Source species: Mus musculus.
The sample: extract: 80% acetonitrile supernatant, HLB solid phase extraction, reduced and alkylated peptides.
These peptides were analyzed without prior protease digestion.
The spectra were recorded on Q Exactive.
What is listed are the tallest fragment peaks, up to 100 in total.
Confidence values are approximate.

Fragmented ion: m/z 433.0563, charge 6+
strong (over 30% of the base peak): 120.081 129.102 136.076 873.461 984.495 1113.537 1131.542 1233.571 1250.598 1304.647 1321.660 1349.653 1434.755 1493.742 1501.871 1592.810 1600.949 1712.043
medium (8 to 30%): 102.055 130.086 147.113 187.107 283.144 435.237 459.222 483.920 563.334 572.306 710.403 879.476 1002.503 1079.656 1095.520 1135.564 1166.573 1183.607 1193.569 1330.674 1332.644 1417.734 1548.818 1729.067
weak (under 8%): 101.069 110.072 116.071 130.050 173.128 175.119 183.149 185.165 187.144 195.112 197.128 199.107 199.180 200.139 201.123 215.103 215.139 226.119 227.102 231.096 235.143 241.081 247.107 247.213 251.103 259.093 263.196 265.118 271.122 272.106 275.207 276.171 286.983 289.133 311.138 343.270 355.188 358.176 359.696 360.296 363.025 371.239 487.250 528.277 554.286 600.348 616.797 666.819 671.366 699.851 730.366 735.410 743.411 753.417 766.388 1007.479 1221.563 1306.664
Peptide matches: {"KDYGKESQAKDVIEEYFKC[Carbamidomethyl]KK": 0.99}
Modified residues: carbamidomethylation on C19 | Chemical formula: C115H181N29O37S | Theoretical neutral mass: 2592.2894 Da | Error: +1.8 ppm | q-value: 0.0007 | Protein: Small ribosomal subunit protein eS12 (Rps12, P63323) | Location: 112-132 | Observed mass: 2592.294 Da | Order taken from the database: K1-A9
Peaks accounted for: 129.102 [y1-H2O], 1113.537 [y8-H2O], 1349.653 [b12], 136.076 [imm. Y], 1250.598 [b11], 120.081 [imm. F], 1233.571 [b11-NH3], 1131.542 [y8], 873.461 [y6], 984.495 [y7-H2O], 710.403 [y5], 102.055 [imm. E], 1332.644 [b12-NH3], 1135.564 [b10], 1002.503 [y7], 563.334 [y4], 435.237 [y3], 1166.573 [y19-H2O++], 147.113 [y1], 130.086 [y1-NH3], 1007.479 [b9], 616.797 [b11-H2O++], 227.102 [b2-NH3], 226.119 [b2-H2O], 101.069 [imm. Q], 275.207 [y2], 666.819 [b12-NH3++]